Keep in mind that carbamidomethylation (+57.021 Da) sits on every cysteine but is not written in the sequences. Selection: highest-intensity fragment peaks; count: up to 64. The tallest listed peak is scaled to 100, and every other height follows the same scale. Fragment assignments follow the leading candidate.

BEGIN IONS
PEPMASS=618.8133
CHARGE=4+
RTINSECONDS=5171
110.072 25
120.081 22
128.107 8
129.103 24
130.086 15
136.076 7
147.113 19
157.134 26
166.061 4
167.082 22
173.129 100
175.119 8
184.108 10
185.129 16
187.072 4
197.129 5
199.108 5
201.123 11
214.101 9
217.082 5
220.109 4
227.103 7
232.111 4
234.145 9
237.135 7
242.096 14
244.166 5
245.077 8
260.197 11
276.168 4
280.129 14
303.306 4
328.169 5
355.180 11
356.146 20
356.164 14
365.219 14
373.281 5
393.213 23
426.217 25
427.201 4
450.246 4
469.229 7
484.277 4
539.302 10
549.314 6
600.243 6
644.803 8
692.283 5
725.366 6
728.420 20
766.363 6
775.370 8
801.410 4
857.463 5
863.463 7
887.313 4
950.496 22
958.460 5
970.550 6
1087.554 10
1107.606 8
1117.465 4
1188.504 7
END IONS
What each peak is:
147.113  y1
260.197  y2
373.281  y3
728.420  y6
857.463  y7
970.550  y8
1107.606  y9
958.460  y16++
129.103  y1-H2O
130.086  y1-NH3
242.096  b2-H2O
355.180  b3-H2O
356.164  b3-NH3
426.217  b4-H2O
427.201  b4-NH3
539.302  b5-H2O
725.366  b7-H2O
232.111  a2
356.146  internal-EPE
469.229  internal-LEPE
110.072  H immonium
Putative peptide: QMIAIADENQNHHLEPEEILK - 90%
Modifications: none
Elemental formula: C106H170N30O36S
Calculated mass: 2471.2115 Da
Error: +5.1 ppm
Intensity explained: 35%
Bonds covered: 8 of 20
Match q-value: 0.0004
Protein: 45 kDa calcium-binding protein (Sdf4, Q61112)
Location: 320-340
Organism: Mus musculus
Neutral mass: 2471.224 Da
Order not fixed by the main ion series: Q1-I5, A6-H12, P16-E18

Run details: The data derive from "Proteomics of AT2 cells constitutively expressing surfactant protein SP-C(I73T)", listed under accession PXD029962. The sample was obtained from Mus musculus. The sample: strain: C57BL/6J; material: isolated lung alveolar type 2 cells; genotype: wild type (WT/CreERT). The peptides come from proteins digested with trypsin. Peptides were fragmented with HCD and the spectra were recorded on Q Exactive HF.